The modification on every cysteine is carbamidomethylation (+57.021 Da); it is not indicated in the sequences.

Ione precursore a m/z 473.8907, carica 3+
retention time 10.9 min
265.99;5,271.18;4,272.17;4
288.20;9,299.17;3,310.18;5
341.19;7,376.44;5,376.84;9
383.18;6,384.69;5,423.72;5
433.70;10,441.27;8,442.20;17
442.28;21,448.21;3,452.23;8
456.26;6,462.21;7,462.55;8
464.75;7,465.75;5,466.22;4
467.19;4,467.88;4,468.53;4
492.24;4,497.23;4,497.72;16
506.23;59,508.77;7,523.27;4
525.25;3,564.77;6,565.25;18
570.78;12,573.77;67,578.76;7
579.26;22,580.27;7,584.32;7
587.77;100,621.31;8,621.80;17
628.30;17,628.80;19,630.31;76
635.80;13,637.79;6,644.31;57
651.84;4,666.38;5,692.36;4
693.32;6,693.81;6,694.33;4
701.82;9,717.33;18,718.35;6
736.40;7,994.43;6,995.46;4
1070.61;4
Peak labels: b6++ = 384.69, b7-NH3++ = 433.70, b7++ = 442.20, b8-NH3++ = 497.72, b8++ = 506.23, b9-H2O++ = 578.76, b9-NH3++ = 579.26, b9++ = 587.77, b10-NH3++ = 635.80, y10-NH3++ = 637.79, b10++ = 644.31, b8-NH3 = 994.43
ID: QDRPDRDQYLN
Confidence in the match: 95%
Modified residues: none
Calculated mass: 1418.6539 Da
Precursor error: -2.5 ppm
Explained intensity: 39%
Protein match: Rhomboid family intramembrane serine protease (MXAN_5880, Q1D006)
Residues: 232-242
Organism: Myxococcus xanthus

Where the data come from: Biological source: Myxococcus xanthus DK 1622. Recorded for this sample: strain: DK1622 background; material: cells. The proteins were cleaved with trypsin. Instrument used: Orbitrap Exploris 480. Fragmentation used: HCD.